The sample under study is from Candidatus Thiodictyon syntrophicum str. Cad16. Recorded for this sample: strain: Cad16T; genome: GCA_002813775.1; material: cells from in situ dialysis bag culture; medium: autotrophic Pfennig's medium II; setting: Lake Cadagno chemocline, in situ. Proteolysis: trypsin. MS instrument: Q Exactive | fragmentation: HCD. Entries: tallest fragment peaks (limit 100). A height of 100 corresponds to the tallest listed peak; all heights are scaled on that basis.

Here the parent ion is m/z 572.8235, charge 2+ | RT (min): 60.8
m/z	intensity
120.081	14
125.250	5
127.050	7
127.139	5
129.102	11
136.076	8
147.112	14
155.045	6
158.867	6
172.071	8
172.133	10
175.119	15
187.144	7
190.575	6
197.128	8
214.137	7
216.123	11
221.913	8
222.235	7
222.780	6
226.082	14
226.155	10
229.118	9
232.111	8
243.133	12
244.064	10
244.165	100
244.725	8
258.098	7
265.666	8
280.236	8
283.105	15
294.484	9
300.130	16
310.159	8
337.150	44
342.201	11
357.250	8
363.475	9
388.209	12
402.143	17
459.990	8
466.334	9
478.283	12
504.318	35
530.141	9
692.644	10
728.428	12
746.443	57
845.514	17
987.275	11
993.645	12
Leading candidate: GNQVEIFLPK - 99%
Modified residues: none; Mass error: +3.2 ppm; Backbone bonds with an ion: 7 of 9; Precursor neutral mass: 1143.632 Da; Order taken from the database: G1-N2, E5-I6
Peak identities: 244.165 [y2] | 746.443 [y6] | 504.318 [y4] | 845.514 [y7] | 300.130 [b3] | 283.105 [b3-NH3] | 120.081 [F immonium] | 147.112 [y1] | 478.283 [y8-H2O(2+)] | 243.133 [internal-EI] | 728.428 [y6-H2O] | 129.102 [y1-H2O] | 342.201 [internal-VEI] | 226.155 [y2-H2O] | 229.118 [internal-VE] | 357.250 [y3] | 172.071 [b2] | 155.045 [b2-NH3]